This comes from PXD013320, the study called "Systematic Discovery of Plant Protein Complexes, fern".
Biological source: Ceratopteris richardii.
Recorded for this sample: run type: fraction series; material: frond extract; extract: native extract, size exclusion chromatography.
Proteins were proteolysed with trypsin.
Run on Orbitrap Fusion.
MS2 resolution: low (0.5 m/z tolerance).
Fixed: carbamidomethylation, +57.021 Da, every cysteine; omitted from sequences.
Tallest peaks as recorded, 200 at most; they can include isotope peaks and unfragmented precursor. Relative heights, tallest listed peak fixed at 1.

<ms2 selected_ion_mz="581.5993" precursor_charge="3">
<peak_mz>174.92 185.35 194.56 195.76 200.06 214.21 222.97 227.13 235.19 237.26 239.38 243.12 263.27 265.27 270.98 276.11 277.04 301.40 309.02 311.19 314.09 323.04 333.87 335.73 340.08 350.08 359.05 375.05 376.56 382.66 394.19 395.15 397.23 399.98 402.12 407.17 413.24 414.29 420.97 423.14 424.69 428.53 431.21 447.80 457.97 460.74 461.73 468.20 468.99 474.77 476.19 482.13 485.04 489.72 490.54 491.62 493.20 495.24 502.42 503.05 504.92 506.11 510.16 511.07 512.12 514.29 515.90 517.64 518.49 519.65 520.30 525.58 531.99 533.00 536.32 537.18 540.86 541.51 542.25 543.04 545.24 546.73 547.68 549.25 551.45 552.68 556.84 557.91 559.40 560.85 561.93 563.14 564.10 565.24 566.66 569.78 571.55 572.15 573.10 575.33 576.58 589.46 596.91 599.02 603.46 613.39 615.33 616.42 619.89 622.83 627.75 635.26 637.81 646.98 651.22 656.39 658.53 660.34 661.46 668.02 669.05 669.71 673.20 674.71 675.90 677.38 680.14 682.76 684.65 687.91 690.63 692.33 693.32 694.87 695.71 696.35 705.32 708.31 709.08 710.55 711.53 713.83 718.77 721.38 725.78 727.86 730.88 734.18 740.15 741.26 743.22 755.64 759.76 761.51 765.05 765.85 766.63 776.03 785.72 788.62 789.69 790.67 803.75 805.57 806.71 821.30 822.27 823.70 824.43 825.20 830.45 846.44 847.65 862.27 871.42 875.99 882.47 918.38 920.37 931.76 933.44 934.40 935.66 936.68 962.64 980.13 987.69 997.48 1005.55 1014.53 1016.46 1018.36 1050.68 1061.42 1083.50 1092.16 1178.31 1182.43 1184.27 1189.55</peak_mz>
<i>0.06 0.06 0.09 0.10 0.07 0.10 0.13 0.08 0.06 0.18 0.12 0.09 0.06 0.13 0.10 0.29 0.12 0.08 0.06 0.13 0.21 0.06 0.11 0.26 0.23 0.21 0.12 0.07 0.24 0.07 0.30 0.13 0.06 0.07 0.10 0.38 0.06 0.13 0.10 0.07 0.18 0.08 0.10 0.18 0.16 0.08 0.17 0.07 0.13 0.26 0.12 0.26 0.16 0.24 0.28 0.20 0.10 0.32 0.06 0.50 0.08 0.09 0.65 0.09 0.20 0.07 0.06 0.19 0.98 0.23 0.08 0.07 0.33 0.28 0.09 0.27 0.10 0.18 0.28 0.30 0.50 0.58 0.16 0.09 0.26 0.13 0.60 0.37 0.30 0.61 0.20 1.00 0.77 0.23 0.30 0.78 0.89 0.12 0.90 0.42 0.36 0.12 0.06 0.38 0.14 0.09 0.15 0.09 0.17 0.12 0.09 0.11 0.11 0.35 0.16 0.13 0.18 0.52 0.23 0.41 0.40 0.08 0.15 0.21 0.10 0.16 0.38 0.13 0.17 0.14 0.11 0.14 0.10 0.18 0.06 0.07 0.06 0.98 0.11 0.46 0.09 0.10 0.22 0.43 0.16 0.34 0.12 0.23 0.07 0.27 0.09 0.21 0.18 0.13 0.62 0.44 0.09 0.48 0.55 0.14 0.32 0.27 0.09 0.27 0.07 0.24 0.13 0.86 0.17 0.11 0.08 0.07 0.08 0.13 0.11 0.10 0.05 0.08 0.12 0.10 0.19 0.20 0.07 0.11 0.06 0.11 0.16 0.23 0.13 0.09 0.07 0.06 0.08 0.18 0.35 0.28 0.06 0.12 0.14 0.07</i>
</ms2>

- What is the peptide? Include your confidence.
  VHNPIVEMDGDEMTR
Estimated probability: 99%

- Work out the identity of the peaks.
  276.11: y2 +TR
407.17: y3 +M
536.32: y4 +E
651.22: y5 +D
708.31: y6 +G
1083.50: y9 +EMD
542.25: y9(2+)
1182.43: y10 +V
660.34: b6
920.37: b8 +EM
460.74: b8(2+)
518.49: b9(2+) +D
546.73: b10(2+) +G
431.21: b4-NH3
1189.55: b11-H2O
661.46: b6 isotope

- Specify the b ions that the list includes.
  b6, b8, b9 and b10.

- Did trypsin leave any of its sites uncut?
  No, none.

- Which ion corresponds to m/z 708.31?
  mz=708.31; ion=y6; description=the last 6 residues (GDEMTR), charge 1+